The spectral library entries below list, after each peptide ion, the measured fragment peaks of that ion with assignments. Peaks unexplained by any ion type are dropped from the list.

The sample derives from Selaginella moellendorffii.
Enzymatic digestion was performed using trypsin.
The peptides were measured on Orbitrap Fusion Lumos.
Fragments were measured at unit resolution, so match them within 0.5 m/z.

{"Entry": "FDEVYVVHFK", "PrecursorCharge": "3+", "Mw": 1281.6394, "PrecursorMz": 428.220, "peak_list": [[235.20, 102, "a2"], [263.17, 203, "b2"], [397.04, 189, "y6²⁺"], [446.56, 151, "y7²⁺"], [491.30, 78, "b4"], [502.12, 596, "y8-H2O²⁺"], [510.86, 376, "y8²⁺"], [530.47, 257, "y4"], [531.48, 85, "y4 M+1"], [568.61, 1000, "y9²⁺"], [629.55, 122, "y5"], [654.50, 95, "b5"], [792.71, 86, "y6"]]}
Chance of being right: 99%

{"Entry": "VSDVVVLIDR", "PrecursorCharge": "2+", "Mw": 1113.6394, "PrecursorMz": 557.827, "peak_list": [[290.29, 152, "y2"], [302.30, 133, "b3"], [373.39, 195, "a4"], [401.38, 340, "b4"], [402.32, 60, "b4 M+1"], [403.39, 430, "y3"], [404.33, 65, "y3 M+1"], [472.46, 89, "a5"], [482.40, 65, "b5-H2O"], [500.46, 557, "b5"], [501.44, 114, "b5 M+1"], [516.53, 522, "y4"], [517.45, 123, "y4 M+1"], [549.19, 213, "precursor-H2O²⁺"], [599.52, 306, "b6"], [600.48, 124, "b6 M+1"], [615.58, 998, "y5"], [616.56, 269, "y5 M+1"], [712.58, 422, "b7"], [713.61, 198, "b7 M+1"], [714.66, 1000, "y6"], [715.64, 292, "y6 M+1"], [813.72, 181, "y7"], [814.71, 65, "y7 M+1"], [825.70, 212, "b8"], [826.65, 112, "b8 M+1"], [928.74, 346, "y8"], [929.71, 143, "y8 M+1"], [1015.77, 83, "y9"]]}
Chance of being right: 99%

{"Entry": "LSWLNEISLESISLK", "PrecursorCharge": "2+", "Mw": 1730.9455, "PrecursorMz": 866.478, "peak_list": [[347.46, 160, "y3"], [547.47, 275, "y5"], [676.62, 395, "y6"], [677.68, 163, "y6 M+1"], [726.59, 402, "b6-NH3"], [727.62, 196, "b6-NH3 M+1"], [743.57, 178, "b6"], [766.82, 603, "y13²⁺"], [789.75, 301, "y7"], [790.72, 186, "y7 M+1"], [838.67, 170, "b7-H2O"], [839.61, 379, "b7-NH3"], [840.60, 182, "b7-NH3 M+1"], [856.78, 241, "b7"], [857.80, 255, "precursor-H2O²⁺"], [876.73, 1000, "y8"], [877.74, 498, "y8 M+1"], [925.66, 161, "b8-H2O"], [989.84, 768, "y9"], [990.86, 521, "y9 M+1"], [1038.73, 374, "b9-H2O"], [1118.88, 343, "y10"], [1119.90, 279, "y10 M+1"], [1232.97, 839, "y11"], [1233.96, 624, "y11 M+1"], [1346.07, 172, "y12"]]}
Chance of being right: 99%